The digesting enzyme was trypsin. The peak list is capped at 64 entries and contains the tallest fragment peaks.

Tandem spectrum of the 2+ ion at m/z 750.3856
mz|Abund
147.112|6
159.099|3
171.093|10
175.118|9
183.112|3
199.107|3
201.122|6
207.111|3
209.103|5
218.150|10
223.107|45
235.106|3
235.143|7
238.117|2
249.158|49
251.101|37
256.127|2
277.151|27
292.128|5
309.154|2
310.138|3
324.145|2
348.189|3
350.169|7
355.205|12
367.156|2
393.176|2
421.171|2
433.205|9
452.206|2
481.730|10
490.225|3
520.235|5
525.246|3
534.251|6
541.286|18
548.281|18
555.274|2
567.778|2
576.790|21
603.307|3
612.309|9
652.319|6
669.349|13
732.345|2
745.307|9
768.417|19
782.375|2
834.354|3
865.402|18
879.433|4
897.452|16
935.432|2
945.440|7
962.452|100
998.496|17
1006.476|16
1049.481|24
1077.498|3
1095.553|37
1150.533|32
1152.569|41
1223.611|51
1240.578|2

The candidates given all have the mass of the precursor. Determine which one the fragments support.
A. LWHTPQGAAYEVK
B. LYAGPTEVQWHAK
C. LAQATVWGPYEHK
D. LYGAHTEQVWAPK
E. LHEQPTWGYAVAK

The peptide is LYAGPTEVQWHAK (B).

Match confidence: confident
Fragment matches: y1+ +K (147.112); y2+ +A (218.150); y3+ +H (355.205); y4+ +W (541.286); y5+ +Q (669.349); y6+ +V (768.417); y7+ +E (897.452); y8+ +T (998.496); y9+ +P (1095.553); y9++ (548.281); y10+ +G (1152.569); y10++ (576.790); y11+ +A (1223.611); y11++ (612.309); b2+ +LY (277.151); b3+ +A (348.189); b6+ +GPT (603.307); b7+ +E (732.345); y2-NH3+ (201.122); y5-NH3+ (652.319); y7-H2O+ (879.433); y10-H2O++ (567.778); a2+ (249.158); internal PT (199.107); internal YA-CO (207.111); internal HA (209.103); internal YA (235.106); internal GPT-H2O (238.117); internal GPT (256.127); internal YAG (292.128); internal WH (324.145); internal PTEVQ (555.274)